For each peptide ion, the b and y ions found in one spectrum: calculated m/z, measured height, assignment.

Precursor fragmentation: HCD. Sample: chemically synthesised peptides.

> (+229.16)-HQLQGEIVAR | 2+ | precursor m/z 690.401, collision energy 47
175.119:100 = y1
246.156:16 = y2
345.224:14 = y3
367.229:78 = b1
397.230:21 = b5(2+)
458.309:31 = y4
461.751:9 = b6(2+)
495.288:72 = b2
587.351:3 = y5
608.372:30 = b3
644.373:11 = y6
736.430:11 = b4
772.431:9 = y7
793.452:11 = b5
885.515:12 = y8
922.494:25 = b6
1013.574:12 = y9
1035.578:2 = b7

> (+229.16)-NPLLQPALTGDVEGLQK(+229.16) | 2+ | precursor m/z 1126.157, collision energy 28
344.213:40 = b1
376.276:12 = y1
504.334:7 = y2
554.350:22 = b3
667.434:50 = b4
674.440:15 = y4
795.493:100 = b5
803.482:7 = y5
902.551:15 = y6
954.554:15 = y16(2+)
963.582:7 = b7
1074.599:9 = y8
1076.667:9 = b8
1175.647:11 = y9
1177.714:4 = b9
1288.731:5 = y10
1349.763:8 = b11
1456.821:62 = y12
1584.879:9 = y13
1697.964:5 = y14

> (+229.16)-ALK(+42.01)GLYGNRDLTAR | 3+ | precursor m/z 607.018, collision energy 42
175.119:100 = y1
246.156:13 = y2
292.702:14 = b3(2+)
301.207:48 = b1
321.213:15 = b4(2+)
347.204:13 = y3
366.212:3 = y6(2+)
414.291:24 = b2
423.233:2 = y7(2+)
451.744:3 = y8(2+)
460.288:54 = y4
533.275:3 = y9(2+)
575.315:16 = y5
584.397:24 = b3
589.817:1 = y10(2+)
618.328:6 = y11(2+)
622.869:3 = b9(2+)
641.418:64 = b4
680.383:23 = b10(2+)
703.381:5 = y12(2+)
736.925:3 = b11(2+)
754.502:20 = b5
759.923:5 = y13(2+)
787.449:5 = b12(2+)
822.967:5 = b13(2+)
917.566:3 = b6
974.587:1 = b7
1088.630:1 = b8

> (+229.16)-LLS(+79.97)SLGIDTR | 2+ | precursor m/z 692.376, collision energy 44
175.119:24 = y1
276.167:100 = y2
343.254:28 = b1
391.194:2 = y3
456.338:8 = b2
561.299:2 = y5
674.383:2 = y6
761.415:3 = y7
880.474:1 = b6

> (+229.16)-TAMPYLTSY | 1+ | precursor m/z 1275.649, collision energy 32
269.113:2 = y2
331.218:18 = b1
370.161:1 = y3
402.255:77 = b2
533.295:100 = b3
630.348:8 = b4
743.361:7 = y6
793.412:42 = b5
874.401:1 = y7
906.496:24 = b6
1007.543:11 = b7
1094.575:4 = b8